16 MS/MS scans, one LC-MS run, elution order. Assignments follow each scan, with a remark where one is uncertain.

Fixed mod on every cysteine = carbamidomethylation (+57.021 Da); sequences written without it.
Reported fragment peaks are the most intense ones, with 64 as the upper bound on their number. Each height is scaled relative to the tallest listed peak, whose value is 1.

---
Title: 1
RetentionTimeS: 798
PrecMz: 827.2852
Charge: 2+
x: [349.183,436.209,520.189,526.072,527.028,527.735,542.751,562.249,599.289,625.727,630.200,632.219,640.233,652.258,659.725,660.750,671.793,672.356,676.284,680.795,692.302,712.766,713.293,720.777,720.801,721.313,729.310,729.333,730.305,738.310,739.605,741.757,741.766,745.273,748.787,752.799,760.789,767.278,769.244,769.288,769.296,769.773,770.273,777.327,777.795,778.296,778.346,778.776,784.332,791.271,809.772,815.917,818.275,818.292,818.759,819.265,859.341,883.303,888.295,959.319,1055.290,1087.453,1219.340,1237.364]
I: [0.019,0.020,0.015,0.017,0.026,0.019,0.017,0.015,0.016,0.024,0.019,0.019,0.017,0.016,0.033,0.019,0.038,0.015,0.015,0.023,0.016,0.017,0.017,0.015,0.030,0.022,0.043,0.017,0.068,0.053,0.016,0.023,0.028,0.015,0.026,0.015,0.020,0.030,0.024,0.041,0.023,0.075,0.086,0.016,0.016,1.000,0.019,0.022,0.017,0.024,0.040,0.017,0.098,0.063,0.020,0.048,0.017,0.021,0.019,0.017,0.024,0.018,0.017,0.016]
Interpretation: DGY[Phospho]GGSRDS[Phospho]YSSSR
ID confidence: tentative, 55%
Next best: DGYGGS[Phospho]RDS[Phospho]YSSSR [doubtful, 25%]; something unlisted [doubtful, 20%]
Labelled peaks, taking the likeliest candidate:
mz,ion
349.183,y3
436.209,y4
599.289,y5
720.777,y13-H3PO4^2+
769.773,y13^2+
770.273,y13^2+ M+1
778.296,precursor-H3PO4^2+
818.275,precursor-H2O^2+
818.759,precursor-NH3^2+
888.295,b8
1055.290,b9

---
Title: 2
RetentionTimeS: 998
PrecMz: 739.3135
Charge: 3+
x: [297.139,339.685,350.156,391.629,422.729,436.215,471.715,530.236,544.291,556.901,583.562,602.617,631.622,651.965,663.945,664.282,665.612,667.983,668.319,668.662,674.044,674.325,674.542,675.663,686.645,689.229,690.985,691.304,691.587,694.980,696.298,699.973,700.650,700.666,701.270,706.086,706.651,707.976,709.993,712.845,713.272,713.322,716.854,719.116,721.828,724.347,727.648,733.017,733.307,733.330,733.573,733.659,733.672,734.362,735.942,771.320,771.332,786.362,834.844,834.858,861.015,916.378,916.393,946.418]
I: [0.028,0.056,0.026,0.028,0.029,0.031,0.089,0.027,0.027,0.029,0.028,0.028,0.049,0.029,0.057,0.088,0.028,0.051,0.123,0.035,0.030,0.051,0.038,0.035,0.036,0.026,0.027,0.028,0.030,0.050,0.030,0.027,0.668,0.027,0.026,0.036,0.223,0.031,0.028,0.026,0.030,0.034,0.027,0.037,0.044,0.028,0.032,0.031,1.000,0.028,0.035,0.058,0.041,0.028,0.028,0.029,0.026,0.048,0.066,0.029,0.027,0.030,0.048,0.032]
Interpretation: EPSAYQS[Phospho]STRSPS[Phospho]PYSRR
ID confidence: doubtful, 25%
Next best: EPSAYQSSTRS[Phospho]PS[Phospho]PYSRR [doubtful, 20%]; EPSAYQSS[Phospho]TRSPS[Phospho]PYSRR [doubtful, 15%]; EPSAYQSST[Phospho]RSPS[Phospho]PYSRR [doubtful, 5%]; something unlisted [doubtful, 35%]
Labelled peaks, taking the likeliest candidate:
mz,ion
339.685,y5^2+
422.729,y7-H3PO4^2+
471.715,y7^2+
544.291,y9-H3PO4^2+
663.945,y16^3+
664.282,y16^3+ M+1
696.298,y17^3+
706.651,precursor-H3PO4^3+
721.828,y12-H3PO4^2+
733.307,precursor-H2O^3+
834.844,y13^2+
916.378,y14^2+
946.418,y16-H3PO4^2+

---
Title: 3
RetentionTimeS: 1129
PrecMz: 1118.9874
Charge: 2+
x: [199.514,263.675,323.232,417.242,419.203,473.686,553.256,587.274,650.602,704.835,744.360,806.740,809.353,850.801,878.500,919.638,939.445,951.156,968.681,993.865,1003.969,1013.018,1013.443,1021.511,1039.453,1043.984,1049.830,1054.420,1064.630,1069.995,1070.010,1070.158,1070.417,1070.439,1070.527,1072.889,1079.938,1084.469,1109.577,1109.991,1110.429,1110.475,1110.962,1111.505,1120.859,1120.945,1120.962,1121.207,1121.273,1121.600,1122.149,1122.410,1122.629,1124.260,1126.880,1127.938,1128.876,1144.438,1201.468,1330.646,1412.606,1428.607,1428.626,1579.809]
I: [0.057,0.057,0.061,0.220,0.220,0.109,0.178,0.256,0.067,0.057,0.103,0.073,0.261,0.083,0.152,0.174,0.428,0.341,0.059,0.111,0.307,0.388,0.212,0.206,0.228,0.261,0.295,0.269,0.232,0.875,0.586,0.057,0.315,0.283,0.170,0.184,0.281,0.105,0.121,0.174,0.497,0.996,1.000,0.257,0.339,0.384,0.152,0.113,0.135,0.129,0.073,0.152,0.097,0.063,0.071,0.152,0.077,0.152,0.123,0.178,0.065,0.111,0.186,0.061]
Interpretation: TEEARPSPAPGPGT[Phospho]PTGTPT[Phospho]R
ID confidence: tentative, 40%
Next best: TEEARPSPAPGPGT[Phospho]PTGT[Phospho]PTR [doubtful, 35%]; TEEARPSPAPGPGT[Phospho]PT[Phospho]GTPTR [doubtful, 10%]
Protein: TBC1 domain family member 10B (TBC1D10B, Q4KMP7)
Labelled peaks, taking the likeliest candidate:
mz,ion
587.274,b5
809.353,y7
939.445,b9
1069.995,precursor-H3PO4^2+
1110.475,precursor-NH3^2+
1144.438,y10
1201.468,y11
1330.646,b14-H3PO4
1428.607,b14

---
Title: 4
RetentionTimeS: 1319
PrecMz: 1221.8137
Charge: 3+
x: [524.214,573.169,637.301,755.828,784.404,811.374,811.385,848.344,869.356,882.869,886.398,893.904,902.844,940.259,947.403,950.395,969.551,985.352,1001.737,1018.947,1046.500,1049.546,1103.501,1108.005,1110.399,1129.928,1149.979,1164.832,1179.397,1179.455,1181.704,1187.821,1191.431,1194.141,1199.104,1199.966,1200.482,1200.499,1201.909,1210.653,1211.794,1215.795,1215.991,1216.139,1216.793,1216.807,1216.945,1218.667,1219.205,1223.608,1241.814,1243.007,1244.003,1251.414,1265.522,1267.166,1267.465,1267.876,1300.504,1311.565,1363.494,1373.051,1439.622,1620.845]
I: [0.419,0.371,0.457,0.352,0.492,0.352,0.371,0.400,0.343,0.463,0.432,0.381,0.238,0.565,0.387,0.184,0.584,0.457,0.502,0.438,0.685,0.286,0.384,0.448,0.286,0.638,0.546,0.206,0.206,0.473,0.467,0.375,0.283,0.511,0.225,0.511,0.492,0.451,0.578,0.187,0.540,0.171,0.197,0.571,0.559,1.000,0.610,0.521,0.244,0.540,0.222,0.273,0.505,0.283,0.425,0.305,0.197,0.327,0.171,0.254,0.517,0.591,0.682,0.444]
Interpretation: QGGY[Phospho]SQSNYNSPGSGQNYSGPPSSY[Phospho]QSSQGGYGR
ID confidence: doubtful, 15%
Next best: QGGY[Phospho]SQSNYNSPGSGQNY[Phospho]SGPPSSYQSSQGGYGR [doubtful, 15%]; QGGYSQSNY[Phospho]NSPGSGQNYSGPPSSY[Phospho]QSSQGGYGR [doubtful, 5%]; QGGYSQSNY[Phospho]NSPGSGQNY[Phospho]SGPPSSYQSSQGGYGR [doubtful, 5%]; something unlisted [tentative, 60%]
Labelled peaks, taking the likeliest candidate:
mz,ion
573.169,b5
637.301,y6
811.374,y8
1179.397,b10
1215.795,precursor-H2O^3+
1216.139,precursor-NH3^3+
1243.007,y24^2+
1363.494,b12
1373.051,y26-NH3^2+

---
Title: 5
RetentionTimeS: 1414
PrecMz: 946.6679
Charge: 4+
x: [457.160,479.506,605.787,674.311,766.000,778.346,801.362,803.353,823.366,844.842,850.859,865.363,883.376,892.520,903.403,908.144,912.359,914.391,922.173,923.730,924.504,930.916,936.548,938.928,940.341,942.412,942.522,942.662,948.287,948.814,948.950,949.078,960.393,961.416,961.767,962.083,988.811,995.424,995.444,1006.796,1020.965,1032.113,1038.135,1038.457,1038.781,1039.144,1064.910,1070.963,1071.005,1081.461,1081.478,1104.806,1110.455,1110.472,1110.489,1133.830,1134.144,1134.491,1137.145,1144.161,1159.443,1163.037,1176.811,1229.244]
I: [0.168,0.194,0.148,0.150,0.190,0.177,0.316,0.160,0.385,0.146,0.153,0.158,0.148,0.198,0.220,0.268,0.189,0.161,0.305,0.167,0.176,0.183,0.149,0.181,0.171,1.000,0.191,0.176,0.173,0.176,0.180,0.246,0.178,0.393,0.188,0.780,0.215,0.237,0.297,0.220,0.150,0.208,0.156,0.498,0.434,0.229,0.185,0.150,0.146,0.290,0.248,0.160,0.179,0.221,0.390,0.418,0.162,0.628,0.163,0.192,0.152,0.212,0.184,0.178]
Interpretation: VGVEASEET[Phospho]PQTSSSSARPGTPSDHQSQEASQFER
ID confidence: doubtful, 25%
Next best: VGVEASEETPQTS[Phospho]SSSARPGTPSDHQSQEASQFER [doubtful, 5%]; VGVEASEETPQTSS[Phospho]SSARPGTPSDHQSQEASQFER [doubtful, 5%]; something unlisted [leaning, 65%]
Labelled peaks, taking the likeliest candidate:
mz,ion
801.362,b8
823.366,y14^2+
865.363,y15-NH3^2+
922.173,precursor-H3PO4^4+
942.412,b18^2+
1020.965,b21-H3PO4^2+
1081.478,y9
1133.830,y31^3+
1176.811,y32^3+

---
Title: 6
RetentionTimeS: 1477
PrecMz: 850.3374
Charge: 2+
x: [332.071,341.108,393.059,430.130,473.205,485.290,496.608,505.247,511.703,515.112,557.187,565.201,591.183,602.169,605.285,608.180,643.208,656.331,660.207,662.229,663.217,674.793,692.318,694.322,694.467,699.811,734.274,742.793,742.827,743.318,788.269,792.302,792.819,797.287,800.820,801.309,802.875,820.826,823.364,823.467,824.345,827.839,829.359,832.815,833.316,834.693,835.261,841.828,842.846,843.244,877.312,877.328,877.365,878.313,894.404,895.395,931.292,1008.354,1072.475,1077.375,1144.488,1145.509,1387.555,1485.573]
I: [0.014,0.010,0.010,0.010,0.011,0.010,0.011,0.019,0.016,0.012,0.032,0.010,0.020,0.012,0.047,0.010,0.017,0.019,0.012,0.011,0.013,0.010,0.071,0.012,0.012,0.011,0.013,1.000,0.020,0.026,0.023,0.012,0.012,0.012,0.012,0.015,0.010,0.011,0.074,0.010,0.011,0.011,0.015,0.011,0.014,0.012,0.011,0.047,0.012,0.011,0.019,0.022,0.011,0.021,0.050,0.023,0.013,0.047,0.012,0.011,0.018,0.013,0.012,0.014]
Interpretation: TNPY[Phospho]SYAMSTEEAR
ID confidence: confident, 99%
Precursor error: +0.3 ppm | Cleavages seen: 7 of 13 | Protein: Baculoviral IAP repeat-containing protein 2 (BIRC2, Q13490)
Labelled peaks:
mz,ion
591.183,int. PY[Phospho]SY
605.285,y5
643.208,b5
692.318,y6
734.274,y12-NH3^2+
742.793,y12^2+
788.269,b6-H2O
823.364,y7
841.828,precursor-NH3^2+
877.312,b7
877.365,y8-NH3
878.313,b7 M+1
894.404,y8
1008.354,b8
1077.375,b9-H2O
1144.488,y10

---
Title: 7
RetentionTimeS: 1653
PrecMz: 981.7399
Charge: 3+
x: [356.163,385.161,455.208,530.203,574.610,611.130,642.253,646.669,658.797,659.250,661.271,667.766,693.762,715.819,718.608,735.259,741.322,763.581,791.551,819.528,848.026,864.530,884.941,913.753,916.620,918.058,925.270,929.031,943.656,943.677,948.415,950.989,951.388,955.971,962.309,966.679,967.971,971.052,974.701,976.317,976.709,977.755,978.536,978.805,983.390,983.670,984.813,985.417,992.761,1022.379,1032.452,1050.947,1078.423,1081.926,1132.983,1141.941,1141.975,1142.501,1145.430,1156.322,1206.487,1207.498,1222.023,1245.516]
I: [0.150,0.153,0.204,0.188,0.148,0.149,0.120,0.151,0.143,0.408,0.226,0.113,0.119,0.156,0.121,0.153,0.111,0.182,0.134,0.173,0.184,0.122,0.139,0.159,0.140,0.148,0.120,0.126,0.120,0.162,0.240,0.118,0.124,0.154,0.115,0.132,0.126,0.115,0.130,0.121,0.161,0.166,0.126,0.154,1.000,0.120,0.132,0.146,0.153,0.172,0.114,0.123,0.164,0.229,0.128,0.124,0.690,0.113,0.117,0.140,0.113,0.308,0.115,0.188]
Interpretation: EVPEPGTAASGPGEGEGSEY[Phospho]GASGEDALSR
ID confidence: tentative, 55%
Next best: something unlisted [tentative, 45%]
Labelled peaks:
mz,ion
455.208,b4
659.250,y12-NH3^2+
667.766,y12^2+
1081.926,y22^2+

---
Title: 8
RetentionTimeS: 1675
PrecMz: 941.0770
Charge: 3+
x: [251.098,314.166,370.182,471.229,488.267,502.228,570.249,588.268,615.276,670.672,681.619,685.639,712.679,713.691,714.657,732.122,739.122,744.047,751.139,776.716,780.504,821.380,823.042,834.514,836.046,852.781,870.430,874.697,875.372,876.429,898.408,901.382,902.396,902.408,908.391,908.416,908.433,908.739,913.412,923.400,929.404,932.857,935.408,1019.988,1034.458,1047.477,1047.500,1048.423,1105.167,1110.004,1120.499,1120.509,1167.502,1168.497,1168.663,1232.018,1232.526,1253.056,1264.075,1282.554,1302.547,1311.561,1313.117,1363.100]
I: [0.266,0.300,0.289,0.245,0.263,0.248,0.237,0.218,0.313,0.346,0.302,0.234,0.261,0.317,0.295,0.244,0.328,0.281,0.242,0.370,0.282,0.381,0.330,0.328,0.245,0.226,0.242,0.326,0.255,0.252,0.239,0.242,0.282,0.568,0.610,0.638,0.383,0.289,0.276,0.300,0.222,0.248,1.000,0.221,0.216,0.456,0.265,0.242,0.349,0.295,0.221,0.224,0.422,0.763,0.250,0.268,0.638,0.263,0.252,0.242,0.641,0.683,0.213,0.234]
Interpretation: VTGTEGSSSTLVDYTSTSS[Phospho]TGGS[Phospho]PVRK
ID confidence: doubtful, 10%
Next best: VTGTEGSSSTLVDY[Phospho]TSTSSTGGS[Phospho]PVRK [doubtful, 10%]; VTGTEGSSSTLVDYTSTSST[Phospho]GGS[Phospho]PVRK [doubtful, 5%]; something unlisted [leaning, 75%]
Labelled peaks, taking the likeliest candidate:
mz,ion
901.382,y16^2+
908.416,precursor-H3PO4^3+
935.408,precursor-NH3^3+
1048.423,y9
1167.502,y22^2+
1232.018,y23^2+
1232.526,y23^2+ M+1
1282.554,y24^2+
1302.547,y25-NH3^2+

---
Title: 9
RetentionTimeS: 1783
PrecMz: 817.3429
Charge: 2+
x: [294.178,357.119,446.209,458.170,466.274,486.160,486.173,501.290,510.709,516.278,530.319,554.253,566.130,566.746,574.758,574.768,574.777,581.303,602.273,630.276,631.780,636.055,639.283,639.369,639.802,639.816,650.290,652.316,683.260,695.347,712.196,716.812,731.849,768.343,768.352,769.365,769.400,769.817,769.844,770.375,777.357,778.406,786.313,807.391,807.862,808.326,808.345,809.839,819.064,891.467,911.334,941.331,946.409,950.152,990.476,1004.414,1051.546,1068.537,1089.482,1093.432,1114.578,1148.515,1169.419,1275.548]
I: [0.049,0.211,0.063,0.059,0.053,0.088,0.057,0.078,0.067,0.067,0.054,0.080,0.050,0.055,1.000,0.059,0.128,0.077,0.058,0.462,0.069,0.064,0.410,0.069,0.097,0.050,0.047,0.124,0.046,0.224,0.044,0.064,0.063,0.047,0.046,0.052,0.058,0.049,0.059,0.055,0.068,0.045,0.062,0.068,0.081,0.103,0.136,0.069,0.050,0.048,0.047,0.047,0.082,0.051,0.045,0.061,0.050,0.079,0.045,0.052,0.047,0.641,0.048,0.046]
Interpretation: Y[Phospho]LEPLY[Phospho]NDYRK
ID confidence: confident, 99%
Precursor error: +5.3 ppm | Cleavages seen: 5 of 10 | Protein: Pre-mRNA-splicing factor 38A (PRPF38A, Q8NAV1)
Labelled peaks:
mz,ion
357.119,b2
458.170,a3
466.274,y3
486.160,b3
574.758,y8^2+
581.303,y4
630.276,y9-H2O^2+
639.283,y9^2+
695.347,y5
768.352,precursor-H3PO4^2+
808.326,precursor-H2O^2+
1148.515,y8

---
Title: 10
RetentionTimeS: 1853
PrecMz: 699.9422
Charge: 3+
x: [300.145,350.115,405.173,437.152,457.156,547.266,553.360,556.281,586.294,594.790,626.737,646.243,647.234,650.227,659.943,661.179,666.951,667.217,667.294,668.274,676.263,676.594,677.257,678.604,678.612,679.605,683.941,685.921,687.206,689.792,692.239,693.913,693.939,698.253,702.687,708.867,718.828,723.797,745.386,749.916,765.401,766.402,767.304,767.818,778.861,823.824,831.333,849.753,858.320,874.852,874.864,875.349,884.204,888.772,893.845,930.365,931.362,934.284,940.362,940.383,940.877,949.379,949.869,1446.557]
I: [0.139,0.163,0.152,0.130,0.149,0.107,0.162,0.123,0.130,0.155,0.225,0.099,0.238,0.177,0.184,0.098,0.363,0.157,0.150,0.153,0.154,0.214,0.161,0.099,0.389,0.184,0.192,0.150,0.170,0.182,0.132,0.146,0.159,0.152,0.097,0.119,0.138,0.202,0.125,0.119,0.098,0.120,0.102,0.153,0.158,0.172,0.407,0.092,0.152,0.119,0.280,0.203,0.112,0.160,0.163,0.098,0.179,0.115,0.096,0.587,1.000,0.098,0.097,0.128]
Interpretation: AM[Oxidation]MSQSGHEY[Phospho]DPINYMK
ID confidence: tentative, 60%
Next best: AMM[Oxidation]SQSGHEY[Phospho]DPINYMK [doubtful, 30%]
Protein: E3 ubiquitin-protein ligase RBBP6 (RBBP6, Q7Z6E9)
Labelled peaks, taking the likeliest candidate:
mz,ion
350.115,b3
437.152,b4
667.217,b11^2+
667.294,precursor-H3PO4^3+
676.263,y16^3+
676.594,y16^3+ M+1
678.612,precursor-CH4SO^3+
692.239,b7-NH3
693.939,precursor-H2O^3+
723.797,y11^2+
765.401,y6
767.304,y12^2+
831.333,y13^2+
874.852,y14^2+
875.349,y14^2+ M+1
931.362,y15-H2O^2+
940.383,y15^2+
940.877,y15^2+ M+1
1446.557,y11

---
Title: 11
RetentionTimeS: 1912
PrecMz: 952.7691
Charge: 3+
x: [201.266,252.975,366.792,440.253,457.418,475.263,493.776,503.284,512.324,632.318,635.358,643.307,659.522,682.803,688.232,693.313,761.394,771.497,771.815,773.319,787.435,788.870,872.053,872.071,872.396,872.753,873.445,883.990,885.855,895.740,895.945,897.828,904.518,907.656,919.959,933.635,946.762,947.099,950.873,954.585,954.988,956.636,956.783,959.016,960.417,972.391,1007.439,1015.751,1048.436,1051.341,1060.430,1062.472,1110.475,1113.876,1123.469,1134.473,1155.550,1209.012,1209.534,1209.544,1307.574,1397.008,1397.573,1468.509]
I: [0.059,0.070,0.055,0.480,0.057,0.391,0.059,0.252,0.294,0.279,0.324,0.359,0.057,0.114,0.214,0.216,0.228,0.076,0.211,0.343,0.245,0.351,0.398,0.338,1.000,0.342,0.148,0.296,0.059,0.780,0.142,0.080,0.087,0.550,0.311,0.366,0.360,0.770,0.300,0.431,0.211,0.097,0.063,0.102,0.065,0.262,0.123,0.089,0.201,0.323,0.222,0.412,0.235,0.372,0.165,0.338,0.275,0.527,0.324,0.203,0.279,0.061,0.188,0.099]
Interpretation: ATAPVPTVGEGY[Phospho]GYGHESELSQASAAAR
ID confidence: tentative, 45%
Next best: ATAPVPTVGEGYGY[Phospho]GHESELSQASAAAR [doubtful, 15%]; something unlisted [tentative, 40%]
Labelled peaks, taking the likeliest candidate:
mz,ion
440.253,b5
475.263,y5
761.394,y8
788.870,y15^2+
946.762,precursor-H2O^3+
947.099,precursor-NH3^3+
1048.436,b20^2+
1060.430,y20^2+
1209.012,y23^2+

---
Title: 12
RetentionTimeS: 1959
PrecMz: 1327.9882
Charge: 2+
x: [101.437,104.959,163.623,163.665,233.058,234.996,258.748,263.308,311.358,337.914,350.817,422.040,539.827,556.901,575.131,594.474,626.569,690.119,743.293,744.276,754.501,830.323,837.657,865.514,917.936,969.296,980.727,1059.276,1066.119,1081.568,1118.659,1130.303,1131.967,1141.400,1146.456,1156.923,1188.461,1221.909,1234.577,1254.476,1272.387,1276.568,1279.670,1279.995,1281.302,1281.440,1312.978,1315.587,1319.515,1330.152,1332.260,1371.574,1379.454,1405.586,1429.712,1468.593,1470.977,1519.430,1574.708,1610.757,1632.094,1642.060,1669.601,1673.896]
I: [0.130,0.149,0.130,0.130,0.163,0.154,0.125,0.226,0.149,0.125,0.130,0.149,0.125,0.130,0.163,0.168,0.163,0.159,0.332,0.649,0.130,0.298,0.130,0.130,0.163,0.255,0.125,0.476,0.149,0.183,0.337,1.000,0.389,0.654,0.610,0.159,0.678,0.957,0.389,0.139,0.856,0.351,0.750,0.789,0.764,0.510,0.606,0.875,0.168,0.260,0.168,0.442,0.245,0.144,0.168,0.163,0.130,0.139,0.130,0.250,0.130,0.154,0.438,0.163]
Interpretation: GFGDGY[Phospho]NGYGGGPGGGNFGGSPGY[Phospho]GGGR
ID confidence: tentative, 45%
Next best: GFGDGYNGY[Phospho]GGGPGGGNFGGSPGY[Phospho]GGGR [doubtful, 15%]; something unlisted [tentative, 40%]
Labelled peaks, taking the likeliest candidate:
mz,ion
743.293,y7
830.323,y8
1188.461,y12-NH3
1319.515,y14

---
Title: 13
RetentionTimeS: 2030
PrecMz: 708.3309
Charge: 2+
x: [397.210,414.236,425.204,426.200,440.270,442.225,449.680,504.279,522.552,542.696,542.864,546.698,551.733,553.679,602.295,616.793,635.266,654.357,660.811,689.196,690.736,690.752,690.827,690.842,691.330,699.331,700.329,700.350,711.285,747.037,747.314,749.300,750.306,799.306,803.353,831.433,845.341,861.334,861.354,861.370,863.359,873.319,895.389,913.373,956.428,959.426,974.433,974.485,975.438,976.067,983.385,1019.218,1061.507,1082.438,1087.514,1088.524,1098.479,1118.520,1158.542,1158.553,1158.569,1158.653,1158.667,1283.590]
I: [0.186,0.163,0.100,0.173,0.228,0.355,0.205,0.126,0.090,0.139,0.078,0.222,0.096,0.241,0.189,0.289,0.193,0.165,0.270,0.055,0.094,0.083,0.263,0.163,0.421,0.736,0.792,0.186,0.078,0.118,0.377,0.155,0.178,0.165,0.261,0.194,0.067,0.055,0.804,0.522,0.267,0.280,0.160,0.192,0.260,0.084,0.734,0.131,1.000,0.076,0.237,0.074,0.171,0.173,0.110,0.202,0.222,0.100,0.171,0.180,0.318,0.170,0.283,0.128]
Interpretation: QEAILNY[Phospho]ESLR
ID confidence: confident, 99%
Precursor error: -1.5 ppm | Cleavages seen: 6 of 10 | Protein: GRIP and coiled-coil domain-containing protein 2 (GCC2, Q8IWJ2)
Labelled peaks:
mz,ion
414.236,a4
425.204,b4-NH3
442.225,b4
504.279,y4
699.331,precursor-H2O^2+
747.314,y5
861.354,y6
956.428,y7-H2O
974.433,y7
1087.514,y8
1158.553,y9

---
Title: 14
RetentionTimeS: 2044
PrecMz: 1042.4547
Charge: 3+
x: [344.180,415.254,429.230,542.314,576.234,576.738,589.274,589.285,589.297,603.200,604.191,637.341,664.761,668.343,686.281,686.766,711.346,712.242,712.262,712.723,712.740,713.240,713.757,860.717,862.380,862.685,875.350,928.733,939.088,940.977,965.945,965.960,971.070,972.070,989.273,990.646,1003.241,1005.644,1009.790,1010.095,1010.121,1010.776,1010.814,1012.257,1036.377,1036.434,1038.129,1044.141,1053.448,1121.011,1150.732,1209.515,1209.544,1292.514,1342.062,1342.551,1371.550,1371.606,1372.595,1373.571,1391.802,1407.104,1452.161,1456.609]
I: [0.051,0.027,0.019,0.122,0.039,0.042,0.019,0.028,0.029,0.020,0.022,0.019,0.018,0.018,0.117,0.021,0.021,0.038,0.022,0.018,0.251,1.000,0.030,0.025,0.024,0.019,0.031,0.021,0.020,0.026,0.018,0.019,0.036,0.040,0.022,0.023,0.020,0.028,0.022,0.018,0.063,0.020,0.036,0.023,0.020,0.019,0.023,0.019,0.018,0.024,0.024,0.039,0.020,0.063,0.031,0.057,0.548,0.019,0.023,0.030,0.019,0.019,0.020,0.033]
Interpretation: TLEVVS[Phospho]PSQSVTGSAGHTPYYQS[Phospho]PTDEK
ID confidence: doubtful, 20%
Next best: TLEVVSPSQSVTGSAGHT[Phospho]PYYQS[Phospho]PTDEK [doubtful, 10%]; TLEVVSPSQS[Phospho]VTGSAGHTPYYQS[Phospho]PTDEK [doubtful, 5%]; TLEVVSPS[Phospho]QSVTGSAGHTPYYQS[Phospho]PTDEK [doubtful, 5%]; something unlisted [tentative, 60%]
Labelled peaks, taking the likeliest candidate:
mz,ion
344.180,b3
542.314,b5
589.285,y5
971.070,y26^3+
1009.790,precursor-H3PO4^3+
1010.121,precursor-H3PO4^3+ M+1
1036.434,precursor-H2O^3+
1209.544,y10-H3PO4
1292.514,y23^2+
1342.062,y24^2+
1407.104,y26-H3PO4^2+

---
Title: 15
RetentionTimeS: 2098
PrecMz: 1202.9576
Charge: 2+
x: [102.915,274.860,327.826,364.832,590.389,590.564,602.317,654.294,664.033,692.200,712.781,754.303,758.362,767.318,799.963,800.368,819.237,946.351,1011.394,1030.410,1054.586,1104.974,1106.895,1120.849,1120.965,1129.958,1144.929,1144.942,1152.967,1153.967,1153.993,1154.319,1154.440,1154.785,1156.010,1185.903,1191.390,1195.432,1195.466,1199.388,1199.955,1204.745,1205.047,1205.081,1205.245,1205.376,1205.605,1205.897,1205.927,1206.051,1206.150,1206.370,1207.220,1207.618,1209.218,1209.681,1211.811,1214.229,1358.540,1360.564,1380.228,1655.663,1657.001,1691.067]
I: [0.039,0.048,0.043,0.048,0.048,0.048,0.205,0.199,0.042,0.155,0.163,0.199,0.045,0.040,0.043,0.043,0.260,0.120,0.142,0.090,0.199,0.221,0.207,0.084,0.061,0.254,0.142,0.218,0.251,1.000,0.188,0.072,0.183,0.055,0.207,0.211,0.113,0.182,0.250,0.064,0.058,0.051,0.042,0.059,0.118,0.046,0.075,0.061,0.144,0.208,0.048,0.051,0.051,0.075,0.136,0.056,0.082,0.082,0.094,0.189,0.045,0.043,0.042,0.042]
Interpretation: GRAEGEWEDQEALDY[Phospho]FS[Phospho]DK
ID confidence: tentative, 60%
Next best: something unlisted [tentative, 40%]
Labelled peaks:
mz,ion
819.237,y5
1030.410,b9
1153.967,precursor-H3PO4^2+
1358.540,b12

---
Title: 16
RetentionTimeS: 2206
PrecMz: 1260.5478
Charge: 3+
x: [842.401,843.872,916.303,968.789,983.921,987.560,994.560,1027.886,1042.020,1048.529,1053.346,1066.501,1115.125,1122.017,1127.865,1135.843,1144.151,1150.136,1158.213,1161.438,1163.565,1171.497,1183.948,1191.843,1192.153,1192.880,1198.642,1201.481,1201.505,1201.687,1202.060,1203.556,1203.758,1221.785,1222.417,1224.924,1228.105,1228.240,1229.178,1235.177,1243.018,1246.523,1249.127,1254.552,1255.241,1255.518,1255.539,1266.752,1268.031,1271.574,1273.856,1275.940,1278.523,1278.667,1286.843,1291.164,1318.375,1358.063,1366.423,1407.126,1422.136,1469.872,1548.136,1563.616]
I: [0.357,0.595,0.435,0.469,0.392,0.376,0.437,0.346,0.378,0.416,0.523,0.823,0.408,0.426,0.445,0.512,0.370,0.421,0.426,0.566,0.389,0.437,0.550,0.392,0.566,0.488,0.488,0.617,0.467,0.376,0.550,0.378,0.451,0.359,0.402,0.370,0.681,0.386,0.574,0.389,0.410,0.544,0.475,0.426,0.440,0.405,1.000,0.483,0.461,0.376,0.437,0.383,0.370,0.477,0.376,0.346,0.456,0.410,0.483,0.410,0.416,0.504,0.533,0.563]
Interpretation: IEEAPEATPQPSQPGPSSPISLS[Phospho]AEEENAEGEVS[Phospho]R
ID confidence: doubtful, 15%
Next best: IEEAPEATPQPSQPGPSS[Phospho]PISLS[Phospho]AEEENAEGEVSR [doubtful, 10%]; IEEAPEATPQPSQPGPSS[Phospho]PISLSAEEENAEGEVS[Phospho]R [doubtful, 5%]; PDRSSQGGSLPSEEKGHPQEES[Phospho]EESNVSMASLGEK [doubtful, 5%]; something unlisted [leaning, 65%]
Labelled peaks, taking the likeliest candidate:
mz,ion
1066.501,b10
1163.565,b11
1201.505,y22^2+
1254.552,precursor-H2O^3+

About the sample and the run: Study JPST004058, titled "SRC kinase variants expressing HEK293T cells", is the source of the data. Source species: Homo sapiens. Recorded for this sample: strain: HEK293T; material: cell lysate; extract: TiO2 phosphopeptide enrichment. Protease used: trypsin.